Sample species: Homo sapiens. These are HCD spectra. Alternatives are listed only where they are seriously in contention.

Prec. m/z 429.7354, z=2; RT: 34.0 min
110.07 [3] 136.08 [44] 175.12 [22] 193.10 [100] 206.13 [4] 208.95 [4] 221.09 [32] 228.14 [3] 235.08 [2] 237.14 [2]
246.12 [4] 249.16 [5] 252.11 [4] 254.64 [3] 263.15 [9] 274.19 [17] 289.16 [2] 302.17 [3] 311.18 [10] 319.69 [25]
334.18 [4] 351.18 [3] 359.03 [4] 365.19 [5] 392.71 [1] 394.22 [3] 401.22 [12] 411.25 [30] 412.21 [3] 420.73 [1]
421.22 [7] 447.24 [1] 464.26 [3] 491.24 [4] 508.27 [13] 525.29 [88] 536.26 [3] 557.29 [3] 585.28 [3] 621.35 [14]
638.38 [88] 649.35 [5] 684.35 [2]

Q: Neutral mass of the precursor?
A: 857.456 Da, found by subtracting 1.00728 from the m/z and multiplying the difference by 2.

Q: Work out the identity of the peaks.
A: 175.12 = y1 +R | 274.19 = y2 +V | 411.25 = y3 +H | 525.29 = y4 +N | 263.15 = y4++ | 638.38 = y5 +L | 319.69 = y5++ | 401.22 = y6++ +Y | 221.09 = b2 +GY | 334.18 = b3 +L | 585.28 = b5 +NH | 684.35 = b6 +V | 394.22 = y3-NH3 | 508.27 = y4-NH3 | 254.64 = y4-NH3++ | 621.35 = y5-NH3 | 311.18 = y5-NH3++ | 392.71 = y6-NH3++ | 193.10 = a2 | 557.29 = a5 | 420.73 = precursor-H2O++ | 421.22 = precursor-NH3++ | 228.14 = internal-LN | 237.14 = internal-HV | 252.11 = internal-NH | 351.18 = internal-NHV | 365.19 = internal-LNH | 464.26 = internal-LNHV | 110.07 = Imm-H | 136.08 = Imm-Y

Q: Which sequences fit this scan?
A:
  GYLNHVR (99%)

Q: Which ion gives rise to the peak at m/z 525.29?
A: m/z 525.29, ion y4, the last 4 residues (NHVR), charge 1+.

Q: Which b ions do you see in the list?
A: b2, b3, b5 and b6.

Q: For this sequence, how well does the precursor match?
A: The calculated value is m/z 429.7327, and the resulting error is +6.4 ppm.